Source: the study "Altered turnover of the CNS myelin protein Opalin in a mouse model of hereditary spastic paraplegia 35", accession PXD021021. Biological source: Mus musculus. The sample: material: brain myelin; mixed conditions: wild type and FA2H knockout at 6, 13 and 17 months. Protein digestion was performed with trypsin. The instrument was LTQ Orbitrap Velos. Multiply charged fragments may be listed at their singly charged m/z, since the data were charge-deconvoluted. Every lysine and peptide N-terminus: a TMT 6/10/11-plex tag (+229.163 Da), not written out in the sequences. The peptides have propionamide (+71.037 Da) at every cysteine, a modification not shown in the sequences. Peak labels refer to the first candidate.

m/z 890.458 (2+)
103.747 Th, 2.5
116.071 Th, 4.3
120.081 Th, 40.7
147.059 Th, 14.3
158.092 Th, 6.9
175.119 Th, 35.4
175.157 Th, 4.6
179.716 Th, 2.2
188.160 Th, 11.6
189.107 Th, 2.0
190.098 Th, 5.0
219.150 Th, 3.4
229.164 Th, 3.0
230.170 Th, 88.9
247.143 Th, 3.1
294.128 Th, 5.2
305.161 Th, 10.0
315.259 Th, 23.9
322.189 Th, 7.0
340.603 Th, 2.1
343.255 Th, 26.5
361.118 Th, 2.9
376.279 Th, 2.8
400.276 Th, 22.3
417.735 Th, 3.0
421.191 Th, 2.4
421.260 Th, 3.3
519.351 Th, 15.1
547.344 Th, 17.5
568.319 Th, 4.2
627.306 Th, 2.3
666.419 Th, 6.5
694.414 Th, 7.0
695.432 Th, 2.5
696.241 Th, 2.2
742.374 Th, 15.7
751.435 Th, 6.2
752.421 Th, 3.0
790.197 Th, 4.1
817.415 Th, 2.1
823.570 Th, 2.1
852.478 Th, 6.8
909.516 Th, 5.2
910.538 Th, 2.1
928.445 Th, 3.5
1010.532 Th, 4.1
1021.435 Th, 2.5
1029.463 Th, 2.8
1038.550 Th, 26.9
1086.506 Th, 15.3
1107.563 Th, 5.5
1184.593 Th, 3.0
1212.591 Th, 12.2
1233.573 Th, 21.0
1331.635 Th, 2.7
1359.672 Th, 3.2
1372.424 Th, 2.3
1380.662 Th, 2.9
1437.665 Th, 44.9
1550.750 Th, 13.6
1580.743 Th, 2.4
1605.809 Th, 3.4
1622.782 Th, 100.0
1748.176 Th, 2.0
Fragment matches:
| m/z | ion |
|---|---|
| 175.119 | y_1 +R |
| 322.189 | y_2 +F |
| 421.260 | y_3 +V |
| 568.319 | y_4 +F |
| 742.374 | y_5 +C |
| 928.445 | y_7 +GE |
| 1086.506 | y_9 +GT |
| 1233.573 | y_10 +F |
| 1380.662 | y_11 +F |
| 1437.665 | y_12 +G |
| 343.255 | b_1 +L |
| 400.276 | b_2 +G |
| 547.344 | b_3 +F |
| 694.414 | b_4 +F |
| 751.435 | b_5 +G |
| 852.478 | b_6 +T |
| 909.516 | b_7 +G |
| 1038.550 | b_8 +E |
| 1212.591 | b_9 +C |
| 1359.672 | b_10 +F |
| 1605.809 | b_12 +VF |
| 158.092 | y_1-17 |
| 305.161 | y_2-17 |
| 315.259 | a_1 |
| 519.351 | a_3 |
| 666.419 | a_4 |
| 1184.593 | a_9 |
| 219.150 | internal FV-28 |
| 247.143 | internal FV |
| 361.118 | internal GEC |
| 421.191 | internal CFV |
| 120.081 | imm. F |
| 230.170 | intact tag |
Putative IDs:
#1 LGFFGTGECFVFR	secure, 99%
PTMs: only the fixed ones
Elemental formula: C82[13C]4H123N18[15N]O20S
Matched intensity: 69%
Bonds covered: 12 of 12
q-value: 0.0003
Taxon: Mus musculus
Measured neutral mass: 1778.901 Da
Order not fixed by the main ion series: none